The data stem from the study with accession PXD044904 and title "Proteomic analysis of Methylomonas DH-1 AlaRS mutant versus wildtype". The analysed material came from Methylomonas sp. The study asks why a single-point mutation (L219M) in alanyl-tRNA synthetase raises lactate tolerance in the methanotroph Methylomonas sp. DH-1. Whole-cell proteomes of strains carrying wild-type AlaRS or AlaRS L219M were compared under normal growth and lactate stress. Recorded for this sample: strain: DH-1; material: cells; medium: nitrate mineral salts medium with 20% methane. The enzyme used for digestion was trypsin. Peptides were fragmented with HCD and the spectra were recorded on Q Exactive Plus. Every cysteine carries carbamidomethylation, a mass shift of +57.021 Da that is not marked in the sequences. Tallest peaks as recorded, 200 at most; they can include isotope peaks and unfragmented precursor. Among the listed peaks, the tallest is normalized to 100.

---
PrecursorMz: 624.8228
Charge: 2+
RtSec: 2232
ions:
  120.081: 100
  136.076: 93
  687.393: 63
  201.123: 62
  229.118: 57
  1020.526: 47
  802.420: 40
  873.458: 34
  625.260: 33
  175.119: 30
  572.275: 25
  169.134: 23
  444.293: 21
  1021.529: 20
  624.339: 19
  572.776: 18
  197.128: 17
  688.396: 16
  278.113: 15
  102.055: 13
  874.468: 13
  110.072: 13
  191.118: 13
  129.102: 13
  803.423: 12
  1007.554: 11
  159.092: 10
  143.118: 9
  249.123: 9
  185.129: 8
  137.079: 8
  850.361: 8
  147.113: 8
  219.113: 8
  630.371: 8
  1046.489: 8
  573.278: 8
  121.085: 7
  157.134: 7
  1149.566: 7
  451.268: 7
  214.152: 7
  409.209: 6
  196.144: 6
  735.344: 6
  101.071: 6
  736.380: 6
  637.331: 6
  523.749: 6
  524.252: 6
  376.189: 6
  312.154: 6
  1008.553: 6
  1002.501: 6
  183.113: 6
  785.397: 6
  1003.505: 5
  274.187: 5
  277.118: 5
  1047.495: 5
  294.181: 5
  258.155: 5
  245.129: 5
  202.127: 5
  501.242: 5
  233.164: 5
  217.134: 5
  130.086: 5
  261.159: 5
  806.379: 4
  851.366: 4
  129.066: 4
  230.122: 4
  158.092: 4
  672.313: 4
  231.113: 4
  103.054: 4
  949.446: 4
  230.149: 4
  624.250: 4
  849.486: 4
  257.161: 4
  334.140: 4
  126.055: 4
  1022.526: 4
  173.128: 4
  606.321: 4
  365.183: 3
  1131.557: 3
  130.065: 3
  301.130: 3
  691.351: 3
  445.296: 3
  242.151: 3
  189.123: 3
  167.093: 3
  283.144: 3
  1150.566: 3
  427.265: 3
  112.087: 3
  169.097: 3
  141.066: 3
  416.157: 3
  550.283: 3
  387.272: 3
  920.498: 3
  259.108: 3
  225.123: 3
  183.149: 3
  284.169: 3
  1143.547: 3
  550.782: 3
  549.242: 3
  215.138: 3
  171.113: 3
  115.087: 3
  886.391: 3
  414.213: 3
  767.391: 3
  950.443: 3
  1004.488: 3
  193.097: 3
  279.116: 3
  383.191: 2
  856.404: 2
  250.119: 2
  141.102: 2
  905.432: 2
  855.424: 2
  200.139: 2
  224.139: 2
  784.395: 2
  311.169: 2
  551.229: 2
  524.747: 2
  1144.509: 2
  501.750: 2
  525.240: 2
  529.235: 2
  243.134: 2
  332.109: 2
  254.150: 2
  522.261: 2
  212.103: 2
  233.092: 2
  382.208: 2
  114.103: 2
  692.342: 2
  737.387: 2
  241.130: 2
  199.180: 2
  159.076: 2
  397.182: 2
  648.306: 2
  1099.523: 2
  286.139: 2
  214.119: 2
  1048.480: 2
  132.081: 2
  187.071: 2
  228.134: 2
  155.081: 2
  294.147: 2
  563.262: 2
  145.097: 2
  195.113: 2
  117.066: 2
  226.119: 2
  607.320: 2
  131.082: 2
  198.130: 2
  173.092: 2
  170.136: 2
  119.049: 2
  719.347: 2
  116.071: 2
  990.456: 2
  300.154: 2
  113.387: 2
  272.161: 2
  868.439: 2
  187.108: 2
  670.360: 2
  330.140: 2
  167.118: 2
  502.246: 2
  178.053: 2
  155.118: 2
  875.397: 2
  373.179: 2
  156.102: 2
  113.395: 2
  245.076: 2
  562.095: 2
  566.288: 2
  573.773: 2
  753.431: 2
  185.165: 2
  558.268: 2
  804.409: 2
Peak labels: y1 +R 175.119, y2 +V 274.187, y3 +L 387.272, y4 +G 444.293, y5 +W 630.371, y6 +G 687.393, y7 +D 802.420, y8 +A 873.458, y9 +F 1020.526, y10 +E 1149.566, b2 +VE 229.118, b3 +F 376.189, y1-NH3 158.092, y2-NH3 257.161, y4-NH3 427.265, y7-NH3 785.397, y10-H2O 1131.557, y10-H2O++ 566.288, a2 201.123, GL-CO internal 143.118, AD-CO internal 159.076, GL internal 171.113, AD internal 187.071, FA-CO internal 191.118, FA internal 219.113, EF-CO internal 249.123, EF-H2O internal 259.108, EF internal 277.118, GWG internal 301.130, FAD internal 334.140, GWGL internal 414.213, DGWG internal 416.157, immonium E 102.055, immonium R-NH3 112.087, immonium F 120.081, immonium W 159.092, immonium F 13C 121.085, a2 13C 202.127, b2 13C 230.122, y4 13C 445.296, y6 13C 688.396, y7 13C 803.423, y8 13C 874.468, y9 13C 1021.529, y9 13C2 1022.526, y10 13C 1150.566
Rank 1: VEFADGWGLVR
Conf.: 99%
Calculated monoisotopic mass: 1247.6299 Da
Bonds covered: 10 of 10
Order not shown by the fragments: none